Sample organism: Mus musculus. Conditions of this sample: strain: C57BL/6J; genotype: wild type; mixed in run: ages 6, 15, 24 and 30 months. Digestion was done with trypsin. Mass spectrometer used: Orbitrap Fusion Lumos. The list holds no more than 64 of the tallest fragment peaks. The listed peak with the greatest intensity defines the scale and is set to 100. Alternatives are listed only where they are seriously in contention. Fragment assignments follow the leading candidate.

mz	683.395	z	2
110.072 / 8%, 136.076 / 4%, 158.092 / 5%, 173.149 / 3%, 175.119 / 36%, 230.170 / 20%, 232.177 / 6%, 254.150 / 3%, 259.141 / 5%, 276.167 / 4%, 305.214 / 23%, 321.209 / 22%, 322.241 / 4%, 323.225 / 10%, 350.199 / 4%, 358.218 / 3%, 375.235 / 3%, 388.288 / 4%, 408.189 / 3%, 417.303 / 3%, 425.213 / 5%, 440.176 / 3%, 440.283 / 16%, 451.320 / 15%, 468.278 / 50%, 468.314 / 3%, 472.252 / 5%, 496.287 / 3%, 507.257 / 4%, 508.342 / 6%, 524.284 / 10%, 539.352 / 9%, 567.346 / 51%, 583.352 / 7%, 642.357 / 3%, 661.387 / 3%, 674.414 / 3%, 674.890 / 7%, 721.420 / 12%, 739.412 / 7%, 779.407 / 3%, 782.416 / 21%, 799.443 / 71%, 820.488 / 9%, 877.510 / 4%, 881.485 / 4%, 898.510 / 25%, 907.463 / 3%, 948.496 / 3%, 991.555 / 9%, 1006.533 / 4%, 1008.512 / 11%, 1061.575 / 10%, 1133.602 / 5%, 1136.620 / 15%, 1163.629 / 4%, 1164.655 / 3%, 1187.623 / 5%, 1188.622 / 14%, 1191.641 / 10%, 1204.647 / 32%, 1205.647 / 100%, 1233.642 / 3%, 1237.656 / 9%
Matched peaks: 136.08 = imm(Y), 158.09 = y1-NH3, 175.12 = y1, 254.15 = int. VPG, 259.14 = y2-NH3, 276.17 = y2, 305.21 = intact tag, 375.24 = y3, 425.21 = int. PGVGN, 440.28 = a1, 468.28 = b1, 472.25 = y4-NH3, 524.28 = int. PGVGNV, 539.35 = a2, 567.35 = b2, 721.42 = b4, 782.42 = y8-NH3, 799.44 = y8, 820.49 = b5, 877.51 = b6, 881.49 = y9-NH3, 898.51 = y9, 991.56 = b7
What it could be:
  [TMTpro]-YVPGVGNVTR, 99%
Mods: a TMTpro tag on the N-terminus
Theoretical neutral mass: 1364.7737 Da
Share of listed intensity explained: 50%
Species: Mus musculus
Observed mass: 1364.775 Da
Residues the ladder does not order: P3-G4